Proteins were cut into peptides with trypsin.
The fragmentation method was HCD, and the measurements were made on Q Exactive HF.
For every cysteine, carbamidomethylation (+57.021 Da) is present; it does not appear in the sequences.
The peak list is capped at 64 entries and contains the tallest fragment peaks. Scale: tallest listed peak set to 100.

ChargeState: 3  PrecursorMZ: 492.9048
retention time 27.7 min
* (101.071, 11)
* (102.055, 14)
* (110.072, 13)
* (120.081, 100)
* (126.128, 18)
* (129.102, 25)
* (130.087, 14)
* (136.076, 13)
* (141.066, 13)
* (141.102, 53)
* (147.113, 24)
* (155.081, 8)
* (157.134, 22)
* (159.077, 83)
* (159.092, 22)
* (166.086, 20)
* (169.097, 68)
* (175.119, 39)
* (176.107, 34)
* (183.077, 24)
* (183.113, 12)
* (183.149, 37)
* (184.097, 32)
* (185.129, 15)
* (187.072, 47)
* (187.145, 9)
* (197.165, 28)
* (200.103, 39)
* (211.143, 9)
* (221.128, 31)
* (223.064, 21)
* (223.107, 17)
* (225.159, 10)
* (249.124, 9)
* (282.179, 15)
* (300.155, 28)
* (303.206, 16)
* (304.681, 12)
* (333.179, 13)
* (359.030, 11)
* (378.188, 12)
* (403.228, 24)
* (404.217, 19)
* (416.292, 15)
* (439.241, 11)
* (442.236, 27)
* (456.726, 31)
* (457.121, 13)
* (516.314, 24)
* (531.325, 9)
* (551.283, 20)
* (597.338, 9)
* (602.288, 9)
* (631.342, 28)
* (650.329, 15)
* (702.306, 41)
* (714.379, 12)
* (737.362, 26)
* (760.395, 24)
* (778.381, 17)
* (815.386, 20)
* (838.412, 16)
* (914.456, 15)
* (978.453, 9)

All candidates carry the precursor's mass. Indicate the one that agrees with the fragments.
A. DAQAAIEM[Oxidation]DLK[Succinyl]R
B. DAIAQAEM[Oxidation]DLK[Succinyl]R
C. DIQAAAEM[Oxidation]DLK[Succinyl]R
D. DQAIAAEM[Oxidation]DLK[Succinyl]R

Option B: DAIAQAEM[Oxidation]DLK[Succinyl]R.

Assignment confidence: confident, 99%
Peak assignments:
| m/z | ion |
|---|---|
| 159.077 | a2 |
| 187.072 | b2 |
| 175.119 | y1 |
| 300.155 | b3 |
| 631.342 | y4 |
| 403.228 | y2 |
| 516.314 | y3 |
| 778.381 | y5 |
| 914.456 | y7-CH4SO |
| 102.055 | E immonium |
| 714.379 | y5-CH4SO |
| 101.071 | Q immonium |
| 978.453 | y7 |